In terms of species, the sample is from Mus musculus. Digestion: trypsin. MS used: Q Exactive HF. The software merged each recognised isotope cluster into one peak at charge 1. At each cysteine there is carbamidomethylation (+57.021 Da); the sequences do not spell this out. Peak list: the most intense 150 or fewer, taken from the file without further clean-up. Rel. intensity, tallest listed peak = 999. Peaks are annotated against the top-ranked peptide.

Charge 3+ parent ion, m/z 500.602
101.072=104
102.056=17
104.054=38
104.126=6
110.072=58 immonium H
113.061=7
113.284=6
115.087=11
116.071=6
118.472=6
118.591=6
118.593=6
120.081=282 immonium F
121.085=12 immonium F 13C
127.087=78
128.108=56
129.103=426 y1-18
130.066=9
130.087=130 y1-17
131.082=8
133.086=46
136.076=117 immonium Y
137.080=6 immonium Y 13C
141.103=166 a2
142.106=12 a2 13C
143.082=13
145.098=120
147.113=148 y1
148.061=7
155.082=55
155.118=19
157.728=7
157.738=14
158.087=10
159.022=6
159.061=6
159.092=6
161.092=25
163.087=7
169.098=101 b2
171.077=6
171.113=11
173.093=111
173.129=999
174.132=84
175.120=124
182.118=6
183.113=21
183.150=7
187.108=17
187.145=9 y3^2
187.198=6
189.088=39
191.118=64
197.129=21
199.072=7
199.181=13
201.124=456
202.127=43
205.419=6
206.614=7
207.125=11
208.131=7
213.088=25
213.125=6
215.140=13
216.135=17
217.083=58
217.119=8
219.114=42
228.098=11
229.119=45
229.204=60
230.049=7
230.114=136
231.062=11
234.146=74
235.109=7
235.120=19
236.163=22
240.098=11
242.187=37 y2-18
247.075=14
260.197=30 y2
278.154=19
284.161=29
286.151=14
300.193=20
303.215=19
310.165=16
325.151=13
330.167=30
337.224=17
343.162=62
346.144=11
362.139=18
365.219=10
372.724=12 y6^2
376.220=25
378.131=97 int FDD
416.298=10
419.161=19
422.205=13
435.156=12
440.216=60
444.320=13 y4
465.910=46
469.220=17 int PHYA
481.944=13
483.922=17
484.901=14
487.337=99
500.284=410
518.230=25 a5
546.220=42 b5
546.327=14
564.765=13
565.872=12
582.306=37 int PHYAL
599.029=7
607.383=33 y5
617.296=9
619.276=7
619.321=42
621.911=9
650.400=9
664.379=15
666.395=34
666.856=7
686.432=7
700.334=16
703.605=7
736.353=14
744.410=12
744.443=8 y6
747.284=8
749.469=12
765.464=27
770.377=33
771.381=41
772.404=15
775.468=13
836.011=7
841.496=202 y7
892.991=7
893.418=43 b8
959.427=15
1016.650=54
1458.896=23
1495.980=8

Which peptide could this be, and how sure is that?
PAFDDLPHYALLK [99%]

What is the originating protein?
Ribosome biogenesis protein BRX1 homolog (Brix1, Q9DCA5), residues 170 to 182.